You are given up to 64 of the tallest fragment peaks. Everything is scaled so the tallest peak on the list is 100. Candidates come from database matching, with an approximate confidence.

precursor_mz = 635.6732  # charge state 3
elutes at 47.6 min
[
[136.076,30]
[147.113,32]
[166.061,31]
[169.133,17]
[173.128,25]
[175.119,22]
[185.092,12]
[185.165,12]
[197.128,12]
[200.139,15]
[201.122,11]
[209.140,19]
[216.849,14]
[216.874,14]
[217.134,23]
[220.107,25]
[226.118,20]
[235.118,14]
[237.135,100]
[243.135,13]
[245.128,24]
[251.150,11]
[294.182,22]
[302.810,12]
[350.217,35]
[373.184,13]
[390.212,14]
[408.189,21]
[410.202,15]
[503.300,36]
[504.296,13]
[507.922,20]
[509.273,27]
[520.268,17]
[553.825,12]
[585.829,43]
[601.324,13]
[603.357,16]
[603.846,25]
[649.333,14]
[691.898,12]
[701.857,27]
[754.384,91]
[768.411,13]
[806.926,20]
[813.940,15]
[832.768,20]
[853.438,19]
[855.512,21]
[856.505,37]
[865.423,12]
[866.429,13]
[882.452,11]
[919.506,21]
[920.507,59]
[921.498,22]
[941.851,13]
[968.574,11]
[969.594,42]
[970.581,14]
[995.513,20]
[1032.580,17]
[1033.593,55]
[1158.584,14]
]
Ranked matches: {"FNKIPFYLQPHASSGAK": "99%"}
Modifications: none; Formula: C90H133N23O23; Precursor mass error: +1.7 ppm; Intensity explained: 29%; Protein match: WD repeat-containing protein 48 (Wdr48, Q8BH57); Protein positions: 562-578; Neutral mass: 1903.998 Da; Stretches of unproven order: F1-K3, P5-F6, P10-H11, A12-A16
Ions assigned: 136.076 -> immonium Y; 147.113 -> y1; 200.139 -> y2-H2O; 201.122 -> y2-NH3; 373.184 -> b3-NH3; 390.212 -> b3; 408.189 -> int PFY; 503.300 -> b4; 520.268 -> y6; 649.333 -> int PFYLQ; 701.857 -> y13 2+; 754.384 -> y8; 806.926 -> b14-H2O 2+; 813.940 -> y15-NH3 2+; 865.423 -> y9-NH3; 866.429 -> y9-NH3 isotope; 882.452 -> y9; 995.513 -> y10; 1158.584 -> y11

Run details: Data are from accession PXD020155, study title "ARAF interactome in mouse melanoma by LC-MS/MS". Organism of origin: Mus musculus. Sample details: strain: NRAS-mutated mouse melanoma cells; material: cultured melanoma cells; medium: HAM F-12 with 10% fetal bovine serum; extract: anti-ARAF immunoprecipitation, on-bead tryptic digest. Digestion protease: trypsin. Setup: Q Exactive HF-X, HCD.